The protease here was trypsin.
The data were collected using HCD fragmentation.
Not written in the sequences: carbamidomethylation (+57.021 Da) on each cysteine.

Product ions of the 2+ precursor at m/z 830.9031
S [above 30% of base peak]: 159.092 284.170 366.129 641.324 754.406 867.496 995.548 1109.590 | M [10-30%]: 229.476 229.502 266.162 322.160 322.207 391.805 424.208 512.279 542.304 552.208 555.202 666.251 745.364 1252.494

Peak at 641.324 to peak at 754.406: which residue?
Gap: 113.082 | Match: leucine or isoleucine (L/I) | Residue mass: 113.084

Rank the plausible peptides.
1. SDYWNQLLEVEHK: high, 99%

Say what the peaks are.
imm W (159.092) | y2-H2O (266.162) | y2 (284.170) | b3 (366.129) | y4 (512.279) | b4 (552.208) | y5 (641.324) | b5 (666.251) | y6 (754.406) | y7 (867.496) | y8 (995.548) | y9 (1109.590)

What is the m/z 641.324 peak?
The peak at m/z 641.324 is the ion y5, which here means the last 5 residues (EVEHK), charge 1+.

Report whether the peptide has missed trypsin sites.
Zero.